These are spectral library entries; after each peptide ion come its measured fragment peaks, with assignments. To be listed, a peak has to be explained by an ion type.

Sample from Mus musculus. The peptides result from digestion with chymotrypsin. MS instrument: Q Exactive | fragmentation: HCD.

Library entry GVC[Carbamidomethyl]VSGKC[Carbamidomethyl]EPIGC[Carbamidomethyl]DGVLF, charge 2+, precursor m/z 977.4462
317.127	1.000 [b3]
1187.556	0.664 [b11]
279.170	0.542 [y2]
133.043	0.458 [imm C(cam)]
789.326	0.328 [b15++ M+1]
333.086	0.292 [GC[Carbamidomethyl]D internal]
1538.686	0.252 [y14]
272.124	0.205 [DGV internal]
788.826	0.195 [b15++]
1244.576	0.192 [b12]
416.194	0.177 [b4]
390.108	0.174 [GC[Carbamidomethyl]DG internal]
503.228	0.171 [b5]
671.321	0.164 [b7-NH3]
543.224	0.163 [PIGC[Carbamidomethyl]D internal]
157.096	0.153 [b2]
404.160	0.150 [C[Carbamidomethyl]VSG internal]
848.378	0.148 [b8]
347.138	0.148 [C[Carbamidomethyl]VS internal]
1074.454	0.148 [b10]
1451.652	0.141 [y13]
1675.703	0.136 [b16]
1519.630	0.117 [b14]
767.344	0.098 [y7]
1159.552	0.068 [a11]
537.740	0.068 [b10++]
ID confidence: confident